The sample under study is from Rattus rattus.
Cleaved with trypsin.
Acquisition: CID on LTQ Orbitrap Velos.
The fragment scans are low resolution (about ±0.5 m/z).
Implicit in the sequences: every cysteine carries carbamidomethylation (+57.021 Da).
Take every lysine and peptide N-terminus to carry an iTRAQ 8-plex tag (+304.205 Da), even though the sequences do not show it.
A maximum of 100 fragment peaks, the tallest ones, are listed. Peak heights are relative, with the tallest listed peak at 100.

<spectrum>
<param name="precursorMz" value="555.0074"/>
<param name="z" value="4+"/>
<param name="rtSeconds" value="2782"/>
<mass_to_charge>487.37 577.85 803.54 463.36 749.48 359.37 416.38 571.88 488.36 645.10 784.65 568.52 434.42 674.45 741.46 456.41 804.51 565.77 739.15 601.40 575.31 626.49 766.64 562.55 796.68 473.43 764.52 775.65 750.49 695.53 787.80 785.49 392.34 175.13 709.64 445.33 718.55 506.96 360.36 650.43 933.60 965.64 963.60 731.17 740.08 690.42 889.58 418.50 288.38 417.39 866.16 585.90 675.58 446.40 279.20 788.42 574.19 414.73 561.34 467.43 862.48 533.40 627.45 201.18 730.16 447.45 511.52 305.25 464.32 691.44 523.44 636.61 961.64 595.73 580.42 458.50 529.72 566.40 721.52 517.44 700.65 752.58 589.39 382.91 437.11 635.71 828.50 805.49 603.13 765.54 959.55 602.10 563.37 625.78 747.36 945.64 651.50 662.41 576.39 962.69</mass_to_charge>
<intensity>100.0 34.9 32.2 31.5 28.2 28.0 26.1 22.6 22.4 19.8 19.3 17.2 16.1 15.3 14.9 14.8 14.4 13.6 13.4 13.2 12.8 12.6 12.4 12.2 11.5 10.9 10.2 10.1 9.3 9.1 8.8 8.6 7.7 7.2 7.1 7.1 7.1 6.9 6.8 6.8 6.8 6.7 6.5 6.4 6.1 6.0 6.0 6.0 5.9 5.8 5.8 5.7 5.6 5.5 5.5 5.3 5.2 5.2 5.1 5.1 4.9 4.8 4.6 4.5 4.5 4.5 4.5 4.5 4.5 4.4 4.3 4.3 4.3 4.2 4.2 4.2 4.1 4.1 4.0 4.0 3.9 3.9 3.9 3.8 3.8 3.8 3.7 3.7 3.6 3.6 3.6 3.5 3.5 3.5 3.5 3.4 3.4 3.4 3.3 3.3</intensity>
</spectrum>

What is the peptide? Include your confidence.
SAYDSTM(ox)ETM(ox)NYAQIR (firm)

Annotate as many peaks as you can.
175.13 (y(1)) | 392.34 (b(1)) | 416.38 (y(3)) | 417.39 (y(3) isotope) | 445.33 (b(2)-H2O) | 456.41 (y(7)^2) | 463.36 (b(2)) | 464.32 (b(2) isotope) | 487.37 (y(4)) | 488.36 (y(4) isotope) | 562.55 (y(9)-H2O^2) | 626.49 (b(3)) | 627.45 (b(3) isotope) | 645.10 (y(10)^2 or b(9)-H2O^2) | 650.43 (y(5)) | 651.50 (y(5) isotope) | 695.53 (y(11)^2) | 739.15 (y(12)^2) | 741.46 (b(4)) | 764.52 (y(6)) | 765.54 (y(6) isotope) | 784.65 (b(11)^2) | 796.68 (y(13)^2) | 828.50 (b(5))

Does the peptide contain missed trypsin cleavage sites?
There are none.

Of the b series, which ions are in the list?
b1, b2, b3, b4, b5 and b11.